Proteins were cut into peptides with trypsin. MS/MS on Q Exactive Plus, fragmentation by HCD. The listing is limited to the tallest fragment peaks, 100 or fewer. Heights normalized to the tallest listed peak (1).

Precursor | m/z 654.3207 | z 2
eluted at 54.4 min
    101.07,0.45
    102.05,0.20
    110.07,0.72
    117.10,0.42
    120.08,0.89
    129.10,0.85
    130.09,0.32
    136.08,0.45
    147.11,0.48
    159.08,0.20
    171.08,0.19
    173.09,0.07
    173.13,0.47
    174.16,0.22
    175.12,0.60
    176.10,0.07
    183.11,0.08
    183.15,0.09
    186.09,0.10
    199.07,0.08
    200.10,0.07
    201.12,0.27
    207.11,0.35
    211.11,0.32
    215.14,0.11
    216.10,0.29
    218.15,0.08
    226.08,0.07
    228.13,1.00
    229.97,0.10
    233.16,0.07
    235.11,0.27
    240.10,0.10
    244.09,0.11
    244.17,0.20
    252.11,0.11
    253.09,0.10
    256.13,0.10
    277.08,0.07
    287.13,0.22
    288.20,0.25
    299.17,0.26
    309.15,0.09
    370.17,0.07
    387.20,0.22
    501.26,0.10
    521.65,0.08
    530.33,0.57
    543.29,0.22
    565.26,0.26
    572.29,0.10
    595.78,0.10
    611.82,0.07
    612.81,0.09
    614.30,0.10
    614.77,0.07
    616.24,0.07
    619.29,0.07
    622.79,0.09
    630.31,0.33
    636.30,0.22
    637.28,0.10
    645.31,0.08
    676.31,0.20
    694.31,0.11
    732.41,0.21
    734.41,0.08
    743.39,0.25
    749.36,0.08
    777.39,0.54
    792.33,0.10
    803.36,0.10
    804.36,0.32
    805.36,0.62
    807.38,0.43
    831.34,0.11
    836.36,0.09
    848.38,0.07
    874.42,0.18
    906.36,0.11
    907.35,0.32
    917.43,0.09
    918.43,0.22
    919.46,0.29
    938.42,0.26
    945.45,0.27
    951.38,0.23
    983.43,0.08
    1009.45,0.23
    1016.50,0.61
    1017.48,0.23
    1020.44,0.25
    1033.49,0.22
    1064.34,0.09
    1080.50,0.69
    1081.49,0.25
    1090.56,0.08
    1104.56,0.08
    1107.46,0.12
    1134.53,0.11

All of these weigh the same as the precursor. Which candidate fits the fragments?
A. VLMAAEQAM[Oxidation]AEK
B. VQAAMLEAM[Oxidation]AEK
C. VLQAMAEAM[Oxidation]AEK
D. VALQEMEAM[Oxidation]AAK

Option B. Tally of matched b and y ions: 3 for A, 8 for B, 4 for C and 3 for D.

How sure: 0.98
Assignments: y1 +K = 147.11; y5 = 565.26; y6 +E = 694.31; y7 +L = 807.38; y8 +M = 938.42; y9 +A = 1009.45; y10 +A = 1080.50; b2 +VQ = 228.13; b3 +A = 299.17; y1-H2O = 129.10; y1-NH3 = 130.09; y5-CH4SO = 501.26; y7-CH4SO = 743.39; y8-CH4SO = 874.42; y10-CH4SO = 1016.50; y11-H2O 2+ = 595.78; b2-NH3 = 211.11; parent-H2O 2+ = 645.31; imm Q = 101.07; imm E = 102.05